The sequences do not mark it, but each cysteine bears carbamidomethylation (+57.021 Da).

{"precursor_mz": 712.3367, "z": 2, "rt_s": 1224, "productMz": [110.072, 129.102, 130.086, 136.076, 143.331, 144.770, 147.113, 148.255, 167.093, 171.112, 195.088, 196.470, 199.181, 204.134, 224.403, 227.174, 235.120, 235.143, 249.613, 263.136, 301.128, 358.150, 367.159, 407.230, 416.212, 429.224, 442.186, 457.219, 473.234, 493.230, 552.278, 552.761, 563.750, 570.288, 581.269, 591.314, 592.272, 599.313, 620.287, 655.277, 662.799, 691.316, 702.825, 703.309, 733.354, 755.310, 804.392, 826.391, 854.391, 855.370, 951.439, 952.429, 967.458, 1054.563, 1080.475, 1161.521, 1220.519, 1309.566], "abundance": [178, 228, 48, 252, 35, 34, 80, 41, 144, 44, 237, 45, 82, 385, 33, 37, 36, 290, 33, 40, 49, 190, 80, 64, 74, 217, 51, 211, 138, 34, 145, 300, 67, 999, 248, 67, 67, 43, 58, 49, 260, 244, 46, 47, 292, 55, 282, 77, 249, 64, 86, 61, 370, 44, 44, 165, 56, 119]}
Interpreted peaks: 147.113 is y1 +K; 204.134 is y2 +G; 416.212 is y4 +PD; 473.234 is y5 +G; 570.288 is y6 +P; 733.354 is y7 +Y; 804.392 is y8 +A; 967.458 is y9 +Y; 552.761 is y10 2+ +H; 1161.521 is y11 +G; 581.269 is y11 2+; 662.799 is y12 2+ +Y; 263.136 is b2 +VY; 457.219 is b4 +GH; 620.287 is b5 +Y; 691.316 is b6 +A; 854.391 is b7 +Y; 951.439 is b8 +P; 1220.519 is b11 +GPD; 129.102 is y1-H2O; 130.086 is y1-NH3; 552.278 is y6-H2O; 235.143 is a2; 429.224 is a4; 826.391 is a7; 167.093 is internal-GH-CO; 195.088 is internal-GH; 301.128 is internal-HY; 358.150 is internal-YGH; 367.159 is internal-PGPD; 110.072 is Imm-H; 136.076 is Imm-Y
Match: VYGHYAYPGPDGK, probability 0.99
Modified residues: none | Chemical formula: C67H90N16O19 | Error: +1.4 ppm | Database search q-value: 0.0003 | Protein match: Uncharacterized protein (PSYICH_LOCUS5385, A0A9P0CUI9) | Location: 120-132 | Taxon: Psylliodes chrysocephalus | Measured neutral mass: 1422.659 Da

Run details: Organism of origin: Psylliodes chrysocephalus. Conditions of this sample: material: whole body, adult females (pool of 4). The protease here was trypsin. The measurements used Q Exactive as the mass spectrometer and HCD for fragmentation.